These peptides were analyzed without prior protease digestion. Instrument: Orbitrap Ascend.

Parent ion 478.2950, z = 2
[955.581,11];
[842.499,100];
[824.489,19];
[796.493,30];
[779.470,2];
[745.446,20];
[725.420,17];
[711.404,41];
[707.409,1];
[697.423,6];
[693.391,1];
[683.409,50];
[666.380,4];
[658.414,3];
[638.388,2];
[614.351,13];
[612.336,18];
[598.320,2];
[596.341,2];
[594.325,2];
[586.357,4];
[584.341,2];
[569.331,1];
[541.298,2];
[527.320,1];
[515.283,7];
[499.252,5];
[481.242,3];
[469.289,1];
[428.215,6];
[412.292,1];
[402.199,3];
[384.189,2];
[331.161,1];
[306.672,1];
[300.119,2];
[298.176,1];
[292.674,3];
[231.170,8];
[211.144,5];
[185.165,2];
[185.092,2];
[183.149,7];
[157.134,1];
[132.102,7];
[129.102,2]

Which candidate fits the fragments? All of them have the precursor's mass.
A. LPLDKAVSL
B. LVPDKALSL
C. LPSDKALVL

C - LPSDKALVL.

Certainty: high
Ion assignments: 842.499 [y8] | 796.493 [a8] | 745.446 [y7] | 824.489 [b8] | 612.336 [b6] | 725.420 [b7] | 955.581 [p] | 231.170 [y2] | 132.102 [y1] | 183.149 [a2] | 428.215 [PSDK internal] | 697.423 [a7] | 211.144 [b2] | 499.252 [PSDKA internal] | 658.414 [y6] | 402.199 [SDKA internal] | 584.341 [a6] | 594.325 [b6-H2O] | 185.092 [PS internal] | 300.119 [PSD internal] | 541.298 [b5] | 306.672 [b6++] | 412.292 [KALV internal] | 298.176 [b3] | 707.409 [b7-H2O] | 469.289 [p-H2O++] | 331.161 [SDK internal]